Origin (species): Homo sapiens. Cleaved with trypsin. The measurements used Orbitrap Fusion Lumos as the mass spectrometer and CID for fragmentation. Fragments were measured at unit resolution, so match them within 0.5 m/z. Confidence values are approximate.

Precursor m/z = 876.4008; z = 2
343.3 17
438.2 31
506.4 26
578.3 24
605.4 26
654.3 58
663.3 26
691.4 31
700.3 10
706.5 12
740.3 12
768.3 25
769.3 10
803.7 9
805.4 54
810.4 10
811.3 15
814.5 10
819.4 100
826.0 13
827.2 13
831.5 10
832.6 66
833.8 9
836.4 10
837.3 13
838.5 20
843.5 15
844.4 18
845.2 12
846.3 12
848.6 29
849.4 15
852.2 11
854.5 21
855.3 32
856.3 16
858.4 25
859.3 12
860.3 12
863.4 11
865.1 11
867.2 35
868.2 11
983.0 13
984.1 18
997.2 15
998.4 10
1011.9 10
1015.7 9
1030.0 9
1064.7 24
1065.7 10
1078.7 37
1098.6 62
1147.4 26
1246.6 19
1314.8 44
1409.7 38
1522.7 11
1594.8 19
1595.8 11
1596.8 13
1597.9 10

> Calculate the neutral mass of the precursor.
From (m/z − 1.00728) × 2 we get 1750.787 Da.

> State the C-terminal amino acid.
R, that is, arginine.

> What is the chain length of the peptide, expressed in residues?
Residue count: 12.

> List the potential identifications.
[+229.1629]-LYVYNTDTDNC[+45.9877]R 0.99

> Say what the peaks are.
343.3 b1, 438.2 y3, 506.4 b2, 605.4 b3, 654.3 y5, 867.2 p-H2O++, 1098.6 b7, 1147.4 y9, 1246.6 y10, 1314.8 b9, 1409.7 y11

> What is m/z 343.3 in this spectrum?
m/z 343.3 = b1; the first residue (L), charge 1+.

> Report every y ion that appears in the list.
y3, y5, y9, y10 and y11.

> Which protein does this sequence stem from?
Golgi reassembly-stacking protein 2 (GORASP2, Q9H8Y8), residues 163 to 174.